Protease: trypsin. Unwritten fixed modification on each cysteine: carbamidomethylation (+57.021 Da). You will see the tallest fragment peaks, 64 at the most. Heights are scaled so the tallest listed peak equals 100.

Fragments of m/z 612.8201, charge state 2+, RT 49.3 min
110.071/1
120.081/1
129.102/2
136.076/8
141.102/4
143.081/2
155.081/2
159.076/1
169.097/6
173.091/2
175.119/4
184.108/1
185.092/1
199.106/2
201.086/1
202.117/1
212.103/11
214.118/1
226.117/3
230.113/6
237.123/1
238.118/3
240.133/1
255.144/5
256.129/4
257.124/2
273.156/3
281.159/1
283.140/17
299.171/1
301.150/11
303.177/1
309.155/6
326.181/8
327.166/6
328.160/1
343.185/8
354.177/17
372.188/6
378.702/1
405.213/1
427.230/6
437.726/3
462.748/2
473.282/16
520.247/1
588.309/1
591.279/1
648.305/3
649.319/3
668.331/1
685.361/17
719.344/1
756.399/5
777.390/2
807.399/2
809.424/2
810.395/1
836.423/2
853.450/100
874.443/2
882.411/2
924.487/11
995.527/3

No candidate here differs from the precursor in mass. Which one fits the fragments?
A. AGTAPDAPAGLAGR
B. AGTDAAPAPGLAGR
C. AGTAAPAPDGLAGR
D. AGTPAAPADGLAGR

C
b and y ions matched to peaks: 8 for A, 5 for B, 16 for C and 9 for D.

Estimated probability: 0.99
Annotation: 141.10 -> internal-AP-28, 143.08 -> internal-AA, 155.08 -> internal-TA-18, 159.08 -> internal-GT, 169.10 -> internal-AP, 173.09 -> internal-TA, 175.12 -> y1, 202.12 -> a3, 212.10 -> b3-18, 230.11 -> b3, 240.13 -> internal-AAP, 273.16 -> a4, 283.14 -> b4-18, 299.17 -> internal-GLAG, 301.15 -> b4, 303.18 -> y3, 343.19 -> y7^2+, 354.18 -> b5-18, 372.19 -> b5, 378.70 -> y8^2+, 427.23 -> y9^2+, 462.75 -> y10^2+, 473.28 -> y5, 588.31 -> y6, 668.33 -> y7-17, 685.36 -> y7, 756.40 -> y8, 836.42 -> y9-17, 853.45 -> y9, 924.49 -> y10, 995.53 -> y11